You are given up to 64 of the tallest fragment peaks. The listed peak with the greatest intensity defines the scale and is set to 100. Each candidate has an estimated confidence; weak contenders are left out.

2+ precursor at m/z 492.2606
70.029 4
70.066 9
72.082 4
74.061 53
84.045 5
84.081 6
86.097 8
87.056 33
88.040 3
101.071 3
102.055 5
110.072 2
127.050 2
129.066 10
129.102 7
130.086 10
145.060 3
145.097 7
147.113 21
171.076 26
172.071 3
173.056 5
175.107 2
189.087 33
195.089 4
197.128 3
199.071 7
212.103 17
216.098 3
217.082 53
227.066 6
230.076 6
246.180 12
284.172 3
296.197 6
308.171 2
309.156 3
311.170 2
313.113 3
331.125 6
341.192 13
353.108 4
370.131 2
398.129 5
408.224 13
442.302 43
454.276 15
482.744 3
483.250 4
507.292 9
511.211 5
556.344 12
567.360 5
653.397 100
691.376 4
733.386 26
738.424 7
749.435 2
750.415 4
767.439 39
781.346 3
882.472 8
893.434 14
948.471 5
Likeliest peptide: TDNPNPVVK [confident]
Chemical formula: C42H70N12O15; Bonds covered: 7 of 8; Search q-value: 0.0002; Measured neutral mass: 982.507 Da
Fragment assignments: 70.07 is imm(P) | 72.08 is imm(V) | 74.06 is a1+ | 84.08 is imm(K-NH3) | 87.06 is imm(N) | 88.04 is imm(D) | 129.10 is y1-H2O+ | 130.09 is y1-NH3+ | 147.11 is y1+ | 189.09 is a2+ | 197.13 is internal PV | 199.07 is b2-H2O+ | 212.10 is internal NP | 217.08 is b2+ | 230.08 is internal DN | 246.18 is y2+ | 296.20 is internal PVV | 309.16 is internal PNP | 311.17 is internal NPV | 313.11 is b3-H2O+ | 331.13 is b3+ | 408.22 is internal PNPV | 442.30 is y4+ | 507.29 is internal PNPVV | 556.34 is y5+ | 653.40 is y6+ | 750.42 is y7-NH3+ | 767.44 is y7+ | 882.47 is y8+

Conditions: The sample was prepared from Flavobacterium johnsoniae. Sample conditions: strain: CJ1827 (streptomycin-resistant derivative of ATCC 17061); material: cell lysate; medium: Casitone Yeast Extract (CYE); extract: anti-GFP co-immunoprecipitation after DSSO cross-linking. Enzyme used for proteolysis: trypsin. Acquisition was done on Q Exactive Plus. Processing: isotope clusters collapsed and converted to charge 1; other peaks left as measured.